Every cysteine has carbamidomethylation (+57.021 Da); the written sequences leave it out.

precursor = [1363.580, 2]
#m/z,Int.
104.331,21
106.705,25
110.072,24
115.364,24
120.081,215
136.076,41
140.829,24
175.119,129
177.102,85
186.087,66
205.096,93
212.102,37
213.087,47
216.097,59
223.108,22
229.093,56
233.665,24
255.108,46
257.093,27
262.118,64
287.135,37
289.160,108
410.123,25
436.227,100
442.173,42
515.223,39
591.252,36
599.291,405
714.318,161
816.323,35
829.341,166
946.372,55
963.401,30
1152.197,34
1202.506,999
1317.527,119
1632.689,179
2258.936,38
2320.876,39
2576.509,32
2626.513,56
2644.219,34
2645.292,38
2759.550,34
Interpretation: GFGQTNNNFNPAFDPFEDDYFNR (prob. 0.99)
Formula: C123H160N32O40; Matched intensity: 81%; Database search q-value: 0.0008; Residues whose order the peaks leave open: G1-F2, Q4-N10, P11-F13, P15-E17
Peaks accounted for:
imm F 120.08
imm Y 136.08
y1 175.12
a2 177.10
int(GQ) 186.09
b2 205.10
int(NP) 212.10
int(DP) 213.09
int(TN) 216.10
int(NN) 229.09
b3 262.12
int(GQT) 287.14
y2 289.16
y3 436.23
y4 599.29
y5 714.32
b8-NH3 816.32
y6 829.34
b9-NH3 963.40
y9 1202.51
y10 1317.53
y13 1632.69

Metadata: Enzymatic digestion was performed using trypsin. Note that the instrument was Q Exactive. Fragment m/z values are singly charged equivalents where a charge could be assigned, and as recorded otherwise.